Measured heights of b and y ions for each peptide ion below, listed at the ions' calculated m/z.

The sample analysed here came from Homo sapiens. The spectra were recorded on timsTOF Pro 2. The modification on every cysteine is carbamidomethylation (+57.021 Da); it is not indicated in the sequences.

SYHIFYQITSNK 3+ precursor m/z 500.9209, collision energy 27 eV
261.1557	30	y2
348.1877	27	y3
388.1616	59	b3
449.2354	100	y4
501.2456	42	b4
562.3195	72	y5
648.3140	70	b5
690.3781	46	y6
811.3774	37	b6
939.4359	32	b7
1052.5200	30	b8
1113.5939	23	y9

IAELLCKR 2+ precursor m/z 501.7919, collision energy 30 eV
314.1711	48	b3
427.2551	54	b4
463.2446	47	y3
576.3286	100	y4
689.4127	69	y5
818.4553	72	y6
889.4924	69	y7

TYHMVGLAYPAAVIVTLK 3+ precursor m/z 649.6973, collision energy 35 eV
361.2445	25	y3
456.2999	40	y9 2+
567.2761	41	b10 2+
573.3970	44	y5
672.4655	41	y6
689.3076	61	b6
743.5026	14	y7
802.3916	56	b7
814.5397	100	y8
873.4287	51	b8
911.5924	85	y9
1036.4921	52	b9
1074.6558	7	y10

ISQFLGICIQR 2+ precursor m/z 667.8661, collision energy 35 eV
329.1819	27	b3
416.2616	37	y3
476.2504	18	b4
576.2922	44	y4
589.3344	38	b5
646.3559	10	b6
689.3763	25	y5
746.3978	100	y6
759.4399	8	b7
859.4818	57	y7
919.4706	16	b8
1006.5502	49	y8
1160.6133	12	b10
1221.6409	40	y10

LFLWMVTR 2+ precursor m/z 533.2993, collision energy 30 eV
261.1598	69	b2
375.2350	48	y3
560.3231	89	b4
692.3549	55	y5
805.4389	73	y6
952.5073	100	y7

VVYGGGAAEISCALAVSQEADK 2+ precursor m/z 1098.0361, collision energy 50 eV
333.1768	100	y3
462.2195	82	y4
533.2719	64	b6
590.2780	28	y5
604.3090	90	b7
675.3461	59	b8
677.3101	67	y6
776.3785	78	y7
804.3887	80	b9
847.4156	58	y8
917.4727	56	b10
1031.5367	93	y10
1191.5674	57	y11
1278.5995	28	y12
1391.6835	24	y13
1518.7621	77	b16
1520.7261	72	y14
1591.7632	22	y15
1662.8003	36	y16

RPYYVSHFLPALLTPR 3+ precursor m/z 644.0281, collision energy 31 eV
272.1717	15	y2
373.2194	100	y3
384.2423	74	y7 2+
452.2272	58	b7 2+
486.3035	50	y4
525.7614	73	b8 2+
582.3035	65	b9 2+
599.3875	61	y5
670.4246	49	y6
679.3562	39	b5
757.4299	64	y13 2+
766.3882	32	b6
767.4774	95	y7
880.5615	54	y8
903.4471	31	b7
1027.6299	39	y9